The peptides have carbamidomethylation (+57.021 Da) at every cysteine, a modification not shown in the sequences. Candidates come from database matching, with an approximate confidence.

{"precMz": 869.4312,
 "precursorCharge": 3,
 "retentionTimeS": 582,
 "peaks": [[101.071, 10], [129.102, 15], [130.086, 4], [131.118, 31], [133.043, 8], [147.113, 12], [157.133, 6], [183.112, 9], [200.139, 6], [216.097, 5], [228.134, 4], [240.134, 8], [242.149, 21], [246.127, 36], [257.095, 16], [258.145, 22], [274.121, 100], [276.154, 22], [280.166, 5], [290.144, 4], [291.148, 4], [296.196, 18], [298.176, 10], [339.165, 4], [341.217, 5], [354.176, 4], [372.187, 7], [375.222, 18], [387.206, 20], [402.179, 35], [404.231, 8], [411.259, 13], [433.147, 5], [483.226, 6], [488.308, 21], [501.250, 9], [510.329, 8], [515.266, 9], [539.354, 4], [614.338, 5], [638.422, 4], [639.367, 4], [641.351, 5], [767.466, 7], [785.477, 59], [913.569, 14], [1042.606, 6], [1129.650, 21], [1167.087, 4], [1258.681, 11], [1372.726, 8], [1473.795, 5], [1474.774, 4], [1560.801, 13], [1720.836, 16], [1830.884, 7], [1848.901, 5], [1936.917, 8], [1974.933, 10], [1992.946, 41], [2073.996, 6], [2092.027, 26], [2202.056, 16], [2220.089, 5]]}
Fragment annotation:
imm. Q	101.07
y1-H2O	129.10
y1-NH3	130.09
imm. C(cam)	133.04
y1	147.11
internal QV-CO	200.14
internal SQ	216.10
internal QV	228.13
internal LQ	242.15
a2	246.13
y2-H2O	258.15
b2	274.12
y2	276.15
internal PSI-H2O	280.17
internal PSI	298.18
internal LQV	341.22
internal QVGS	372.19
y3	375.22
b3	387.21
internal CLQ	402.18
internal PSIL	411.26
internal GSQC	433.15
y4	488.31
internal CLQV	501.25
internal PSILV	510.33
b4	515.27
b5	614.34
internal PSILVE	639.37
y7-H2O	767.47
y7	785.48
y8	913.57
y9	1042.61
y10	1129.65
y21^2+	1167.09
y11	1258.68
y12	1372.73
y13	1473.80
y14	1560.80
y15	1720.84
y16-H2O	1830.88
y16	1848.90
y18-H2O	1974.93
y18	1992.95
y19-H2O	2074.00
y19	2092.03
y20-H2O	2202.06
y20	2220.09
Best candidate: ICLQVGSQCSTNESEKPSILVEK
Reliability: 0.99
Runners-up: none close
PTMs: only the fixed ones
Bond coverage: 18 of 22
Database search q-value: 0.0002
Precursor neutral mass: 2605.272 Da
Residues whose order the peaks leave open: I1-C2, G6-S7, P17-I19

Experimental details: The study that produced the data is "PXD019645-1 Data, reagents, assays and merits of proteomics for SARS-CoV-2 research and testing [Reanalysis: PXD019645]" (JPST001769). The peptides come from proteins digested with trypsin. MS instrument: Orbitrap Fusion Lumos.